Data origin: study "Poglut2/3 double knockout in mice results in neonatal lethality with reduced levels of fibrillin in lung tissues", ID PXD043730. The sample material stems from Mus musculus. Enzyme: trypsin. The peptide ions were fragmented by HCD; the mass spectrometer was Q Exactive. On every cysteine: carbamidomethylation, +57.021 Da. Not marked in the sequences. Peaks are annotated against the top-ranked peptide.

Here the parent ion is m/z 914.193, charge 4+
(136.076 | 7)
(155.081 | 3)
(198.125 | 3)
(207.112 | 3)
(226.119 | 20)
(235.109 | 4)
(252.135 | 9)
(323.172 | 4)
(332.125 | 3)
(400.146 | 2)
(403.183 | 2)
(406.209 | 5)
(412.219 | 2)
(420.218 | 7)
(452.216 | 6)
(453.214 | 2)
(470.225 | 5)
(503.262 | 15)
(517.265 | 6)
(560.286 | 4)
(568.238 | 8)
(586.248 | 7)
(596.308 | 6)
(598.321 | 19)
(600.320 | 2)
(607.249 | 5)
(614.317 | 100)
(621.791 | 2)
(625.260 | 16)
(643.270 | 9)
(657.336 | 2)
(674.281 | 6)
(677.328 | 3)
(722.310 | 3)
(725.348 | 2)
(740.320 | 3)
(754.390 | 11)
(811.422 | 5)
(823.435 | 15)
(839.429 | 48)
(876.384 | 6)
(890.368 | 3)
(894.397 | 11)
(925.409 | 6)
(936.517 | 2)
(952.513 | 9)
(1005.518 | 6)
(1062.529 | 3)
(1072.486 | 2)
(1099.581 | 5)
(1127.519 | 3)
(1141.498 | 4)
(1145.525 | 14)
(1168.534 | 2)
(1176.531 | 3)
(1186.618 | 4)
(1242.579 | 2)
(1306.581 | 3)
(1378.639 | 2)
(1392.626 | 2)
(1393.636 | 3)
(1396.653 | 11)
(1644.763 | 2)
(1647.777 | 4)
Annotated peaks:
- y4, 517.27
- y5, 614.32
- y7, 839.43
- y7^2, 420.22
- y8, 952.51
- y9, 1099.58
- y10, 1186.62
- b7, 586.25
- b8, 643.27
- b9, 740.32
- b11, 894.40
- b14, 1145.53
- b15, 1242.58
- b17, 1396.65
- b20, 1647.78
- y5-H2O, 596.31
- y6-NH3, 725.35
- b5-H2O, 400.15
- b7-H2O, 568.24
- b8-H2O, 625.26
- b9-H2O, 722.31
- b11-H2O, 876.38
- b14-H2O, 1127.52
- b17-H2O, 1378.64
- int. GP, 155.08
- int. PQ-CO, 198.13
- int. FS-CO, 207.11
- int. PQ, 226.12
- int. FS, 235.11
- int. GPP, 252.14
- int. PQP, 323.17
- int. PGPPG, 406.21
- int. PPGPPG, 503.26
- Imm-Y, 136.08
Rank 1: TGDSGPAGPPGPPGPPGPPGPPSGGYDFSFLPQPP[Oxidation]QEK
ID confidence: very low, 35%
Alternative assignments: nothing close
Precursor neutral mass: 3652.743 Da